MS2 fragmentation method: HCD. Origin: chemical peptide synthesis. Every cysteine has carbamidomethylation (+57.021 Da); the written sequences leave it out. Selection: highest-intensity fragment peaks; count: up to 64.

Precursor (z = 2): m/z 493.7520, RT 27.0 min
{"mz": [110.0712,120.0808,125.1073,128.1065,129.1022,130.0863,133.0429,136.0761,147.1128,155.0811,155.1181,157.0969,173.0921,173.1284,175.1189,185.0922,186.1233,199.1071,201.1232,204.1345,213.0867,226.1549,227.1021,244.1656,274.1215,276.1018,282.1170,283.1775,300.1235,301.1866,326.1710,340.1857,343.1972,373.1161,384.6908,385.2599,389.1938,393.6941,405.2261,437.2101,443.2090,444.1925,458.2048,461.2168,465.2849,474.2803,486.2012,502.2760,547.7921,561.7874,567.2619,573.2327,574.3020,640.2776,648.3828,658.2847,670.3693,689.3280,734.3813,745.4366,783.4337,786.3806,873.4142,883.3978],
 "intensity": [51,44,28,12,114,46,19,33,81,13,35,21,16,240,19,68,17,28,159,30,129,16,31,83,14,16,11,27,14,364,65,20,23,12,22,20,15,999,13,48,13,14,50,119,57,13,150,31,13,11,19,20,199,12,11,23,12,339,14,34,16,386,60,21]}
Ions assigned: 147.11 -> y1 +K | 204.13 -> y2 +G | 301.19 -> y3 +P | 461.22 -> y4 +C | 574.30 -> y5 +L | 689.33 -> y6 +D | 786.38 -> y7 +P | 393.69 -> y7++ | 873.41 -> y8 +S | 437.21 -> y8++ | 201.12 -> b2 +LS | 129.10 -> y1-H2O | 130.09 -> y1-NH3 | 186.12 -> y2-H2O | 283.18 -> y3-H2O | 443.21 -> y4-H2O | 444.19 -> y4-NH3 | 384.69 -> y7-H2O++ | 173.13 -> a2 | 155.08 -> int. PG | 157.10 -> int. SP-CO | 185.09 -> int. SP | 213.09 -> int. PD | 274.12 -> int. LC | 326.17 -> int. PDL | 486.20 -> int. PDLC | 640.28 -> int. PDLCPG | 133.04 -> Imm-C(cam)
Sequences that fit:
* LSPDLCPGK | 99%
Formula: C42H71N11O14S